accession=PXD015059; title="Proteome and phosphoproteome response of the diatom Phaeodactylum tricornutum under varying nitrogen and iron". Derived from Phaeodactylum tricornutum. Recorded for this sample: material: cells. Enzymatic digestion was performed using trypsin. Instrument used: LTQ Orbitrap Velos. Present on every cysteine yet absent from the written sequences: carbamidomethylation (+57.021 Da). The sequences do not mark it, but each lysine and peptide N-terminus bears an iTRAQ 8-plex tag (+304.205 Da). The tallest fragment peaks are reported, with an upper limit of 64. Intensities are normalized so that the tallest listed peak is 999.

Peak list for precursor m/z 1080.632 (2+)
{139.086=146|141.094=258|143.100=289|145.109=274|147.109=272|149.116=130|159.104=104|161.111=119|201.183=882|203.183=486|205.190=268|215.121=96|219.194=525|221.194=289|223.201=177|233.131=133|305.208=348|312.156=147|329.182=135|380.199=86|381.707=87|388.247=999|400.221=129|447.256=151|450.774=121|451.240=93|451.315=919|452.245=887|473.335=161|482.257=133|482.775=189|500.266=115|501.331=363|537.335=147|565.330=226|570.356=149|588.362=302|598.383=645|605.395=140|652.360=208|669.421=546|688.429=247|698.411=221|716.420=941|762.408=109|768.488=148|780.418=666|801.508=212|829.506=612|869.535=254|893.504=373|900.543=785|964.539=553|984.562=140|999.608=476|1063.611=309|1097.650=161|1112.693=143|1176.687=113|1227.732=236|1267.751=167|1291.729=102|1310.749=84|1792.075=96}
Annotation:
  451.32 y1 +K
  598.38 y2 +F
  669.42 y3 +A
  768.49 y4 +V
  869.54 y5 +T
  984.56 y6 +D
  1097.65 y7 +L
  1267.75 y9 +AV
  452.25 b1 +M[Oxidation]
  565.33 b2 +L
  652.36 b3 +S
  780.42 b4 +Q
  893.50 b5 +I
  964.54 b6 +A
  1063.61 b7 +V
  1176.69 b8 +L
  501.33 b2-CH4SO
  588.36 b3-CH4SO
  716.42 b4-CH4SO
  762.41 b4-H2O
  829.51 b5-CH4SO
  900.54 b6-CH4SO
  999.61 b7-CH4SO
  1112.69 b8-CH4SO
  537.34 a2
  329.18 int. LSQ
Assignment: M[Oxidation]LSQIAVLDTVAFK, probability 99%
PTMs: oxidation on M1 | Monoisotopic mass: 2159.2485 Da | Explained intensity: 54% | Source protein: Large ribosomal subunit protein bL20c (rpl20, A0T0F6) | Position in protein: 94-107 | Protein's organism: Phaeodactylum tricornutum | Residues whose order the peaks leave open: none